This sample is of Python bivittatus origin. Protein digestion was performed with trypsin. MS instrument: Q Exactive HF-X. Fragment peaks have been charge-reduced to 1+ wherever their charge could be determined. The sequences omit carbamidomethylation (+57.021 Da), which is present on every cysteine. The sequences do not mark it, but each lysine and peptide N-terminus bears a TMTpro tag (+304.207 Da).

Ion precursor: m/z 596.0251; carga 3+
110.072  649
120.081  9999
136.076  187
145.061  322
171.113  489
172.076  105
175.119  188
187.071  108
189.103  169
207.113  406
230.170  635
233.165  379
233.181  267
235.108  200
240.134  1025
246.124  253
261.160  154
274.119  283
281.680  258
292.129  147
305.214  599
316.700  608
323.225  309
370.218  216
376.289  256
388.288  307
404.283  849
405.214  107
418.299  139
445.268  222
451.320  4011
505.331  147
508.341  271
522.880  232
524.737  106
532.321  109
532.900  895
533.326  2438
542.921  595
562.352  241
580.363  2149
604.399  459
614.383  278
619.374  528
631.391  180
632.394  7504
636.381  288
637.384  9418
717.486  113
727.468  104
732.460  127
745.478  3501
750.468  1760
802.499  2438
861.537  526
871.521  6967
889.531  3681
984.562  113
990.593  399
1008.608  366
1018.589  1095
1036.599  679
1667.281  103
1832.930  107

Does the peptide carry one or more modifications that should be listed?
Negative.

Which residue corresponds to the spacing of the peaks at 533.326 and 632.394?
A difference of 99.068 is observed; it matches valine (V), residue mass 99.068.

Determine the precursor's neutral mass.
It is 1785.053 Da, since (m/z − 1.00728) × 3 gives that value.

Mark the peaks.
y1 at 451.32, y4 at 750.47, b1 at 418.30, b2 at 533.33, b3 at 632.39, b6 at 1036.60, y4-H2O at 732.46, y6-H2O at 1008.61, b3-H2O at 614.38, b6-H2O at 1018.59, a2 at 505.33, a3 at 604.40, int QYL at 405.21, Imm-Y at 136.08, whole tag at 305.21

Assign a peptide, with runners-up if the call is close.
LDVQYLADIK
Estimated probability: 0.95

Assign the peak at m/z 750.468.
You are looking at y4 at m/z 750.468, which corresponds to the last 4 residues (ADIK), charge 1+.

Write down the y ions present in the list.
y1 and y4.